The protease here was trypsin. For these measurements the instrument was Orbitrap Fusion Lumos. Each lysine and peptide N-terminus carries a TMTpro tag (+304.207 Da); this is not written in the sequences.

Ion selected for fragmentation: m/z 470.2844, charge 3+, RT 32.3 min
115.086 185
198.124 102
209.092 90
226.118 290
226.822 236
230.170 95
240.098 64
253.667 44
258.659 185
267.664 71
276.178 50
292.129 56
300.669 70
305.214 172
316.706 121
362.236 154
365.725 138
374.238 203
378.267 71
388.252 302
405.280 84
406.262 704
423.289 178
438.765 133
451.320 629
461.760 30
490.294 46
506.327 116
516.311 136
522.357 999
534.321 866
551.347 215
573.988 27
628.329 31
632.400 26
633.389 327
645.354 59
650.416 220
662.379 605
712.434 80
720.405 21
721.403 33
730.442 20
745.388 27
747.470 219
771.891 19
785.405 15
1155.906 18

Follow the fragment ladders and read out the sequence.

A precursor at m/z 470.2844 with charge 3+ means a neutral mass of 1407.831 Da.

y series from the C-terminal end, starting value H2O + H+ (19.018):
y1 451.320: +432.302 = K(+304.21)
y2 522.357: +71.037 = A
y3 650.416: +128.059 = Q
y4 747.470: +97.054 = P
Whole peptide (MH+) minus the last y ion: 661.37 = residues left unassigned

The b ladder begins at 1.007 (a proton) and is read from the N-terminus:
b1 406.262: +405.255 = T with the terminal +304.21
b2 534.321: +128.059 = Q
b3 662.379: +128.058 = Q

Sequence matched: TQQPQAK (theoretical mass 1407.833 Da).

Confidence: 99%
Peak annotations:
522.357  y(2)
534.321  b(2)
406.262  b(1)
451.320  y(1)
662.379  b(3)
633.389  y(3)-NH3
226.118  int. QP
650.416  y(3)
747.470  y(4)
374.238  y(4)++
305.214  whole tag
365.725  y(4)-NH3++
516.311  b(2)-H2O
506.327  a(2)
198.124  int. QP-CO
378.267  a(1)
645.354  b(3)-NH3
730.442  y(4)-NH3